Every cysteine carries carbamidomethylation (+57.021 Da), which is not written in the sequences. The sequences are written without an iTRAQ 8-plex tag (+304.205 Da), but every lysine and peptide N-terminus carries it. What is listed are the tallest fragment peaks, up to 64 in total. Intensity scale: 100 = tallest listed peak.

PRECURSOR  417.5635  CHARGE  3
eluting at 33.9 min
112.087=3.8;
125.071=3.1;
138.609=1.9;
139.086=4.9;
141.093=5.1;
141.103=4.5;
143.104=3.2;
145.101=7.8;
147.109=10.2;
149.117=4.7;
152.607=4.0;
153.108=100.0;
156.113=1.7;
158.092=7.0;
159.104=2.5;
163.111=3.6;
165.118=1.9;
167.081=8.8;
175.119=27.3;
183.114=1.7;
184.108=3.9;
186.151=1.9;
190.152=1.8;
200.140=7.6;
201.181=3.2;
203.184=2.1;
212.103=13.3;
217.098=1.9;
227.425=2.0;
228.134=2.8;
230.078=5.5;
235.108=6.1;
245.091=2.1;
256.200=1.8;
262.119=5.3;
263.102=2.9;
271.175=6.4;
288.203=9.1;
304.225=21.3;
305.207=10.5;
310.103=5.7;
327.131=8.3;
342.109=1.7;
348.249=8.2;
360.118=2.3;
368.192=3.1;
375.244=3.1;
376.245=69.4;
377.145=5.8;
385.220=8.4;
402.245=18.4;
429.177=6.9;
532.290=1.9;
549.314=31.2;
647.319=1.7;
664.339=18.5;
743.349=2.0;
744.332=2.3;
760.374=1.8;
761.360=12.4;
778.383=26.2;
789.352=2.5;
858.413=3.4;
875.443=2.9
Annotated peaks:
175.119	y1 +R
288.203	y2 +L
402.245	y3 +N
549.314	y4 +F
664.339	y5 +D
778.383	y6 +N
875.443	y7 +P
376.245	b1 +A
158.092	y1-NH3
271.175	y2-NH3
385.220	y3-NH3
532.290	y4-NH3
647.319	y5-NH3
760.374	y6-H2O
761.360	y6-NH3
858.413	y7-NH3
184.108	int PN-CO
200.140	int NL-CO
212.103	int PN
228.134	int NL
230.078	int ND
235.108	int DF-CO
262.119	int FN
263.102	int DF
327.131	int PND
377.145	int NDF
112.087	imm(R-NH3)
Peptide call: APNDFNLR
Reliability: 99%
Mods: only the fixed ones
Calculated mass: 1249.6722 Da
Precursor error: -2.8 ppm
Bond coverage: 7 of 7
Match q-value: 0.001
Measured neutral mass: 1249.669 Da

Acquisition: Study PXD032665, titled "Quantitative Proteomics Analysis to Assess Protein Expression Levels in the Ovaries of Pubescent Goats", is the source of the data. organism=Capra hircus. The sample: strain: Anhui white goat; material: ovary; itraq mix: prepubertal and pubertal ovaries. Protease: trypsin. Spectrometer: Q Exactive HF.